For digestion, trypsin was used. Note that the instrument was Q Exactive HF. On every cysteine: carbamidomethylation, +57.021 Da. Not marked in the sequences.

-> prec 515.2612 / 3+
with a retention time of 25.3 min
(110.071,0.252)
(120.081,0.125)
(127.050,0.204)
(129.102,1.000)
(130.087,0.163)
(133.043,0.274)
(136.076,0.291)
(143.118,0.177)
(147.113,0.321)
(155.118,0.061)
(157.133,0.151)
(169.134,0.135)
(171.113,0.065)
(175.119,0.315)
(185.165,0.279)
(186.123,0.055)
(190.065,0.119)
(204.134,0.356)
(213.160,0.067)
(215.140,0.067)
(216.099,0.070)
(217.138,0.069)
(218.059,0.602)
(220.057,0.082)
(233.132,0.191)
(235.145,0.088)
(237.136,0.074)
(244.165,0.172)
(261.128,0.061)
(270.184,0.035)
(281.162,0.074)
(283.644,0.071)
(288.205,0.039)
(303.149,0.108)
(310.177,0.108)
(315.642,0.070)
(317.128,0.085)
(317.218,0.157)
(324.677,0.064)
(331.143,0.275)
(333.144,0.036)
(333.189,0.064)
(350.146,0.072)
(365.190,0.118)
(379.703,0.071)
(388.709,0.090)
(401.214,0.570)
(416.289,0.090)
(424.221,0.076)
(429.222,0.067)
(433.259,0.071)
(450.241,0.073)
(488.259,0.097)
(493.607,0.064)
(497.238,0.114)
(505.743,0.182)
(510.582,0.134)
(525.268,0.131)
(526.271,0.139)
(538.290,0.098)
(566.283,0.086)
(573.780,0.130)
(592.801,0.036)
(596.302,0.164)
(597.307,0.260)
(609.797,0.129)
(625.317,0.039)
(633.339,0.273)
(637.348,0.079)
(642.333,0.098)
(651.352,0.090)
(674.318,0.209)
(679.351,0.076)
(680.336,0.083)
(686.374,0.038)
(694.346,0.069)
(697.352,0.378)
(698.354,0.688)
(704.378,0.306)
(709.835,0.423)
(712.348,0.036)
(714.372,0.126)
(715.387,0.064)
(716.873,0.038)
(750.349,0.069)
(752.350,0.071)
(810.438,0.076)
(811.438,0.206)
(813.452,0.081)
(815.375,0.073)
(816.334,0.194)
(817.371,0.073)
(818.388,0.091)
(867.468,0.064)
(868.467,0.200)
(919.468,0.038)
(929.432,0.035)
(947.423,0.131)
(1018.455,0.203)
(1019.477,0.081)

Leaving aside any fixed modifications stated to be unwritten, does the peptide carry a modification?
Yes, oxidation on M1.

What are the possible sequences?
{"M[Oxidation]LVHQSQAGCVIGK": 0.99}

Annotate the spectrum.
[(129.102, "y1-H2O"), (204.134, "y2"), (147.113, "y1"), (704.378, "y7"), (133.043, "immonium C(cam)"), (633.339, "y6"), (110.071, "immonium H"), (233.132, "a2"), (130.087, "y1-NH3"), (317.218, "y3"), (642.333, "y12^2"), (416.289, "y4"), (433.259, "b4-CH4SO"), (694.346, "b6-H2O"), (261.128, "b2"), (186.123, "y2-H2O"), (625.317, "b5"), (919.468, "y9"), (712.348, "b6"), (592.801, "y11^2")]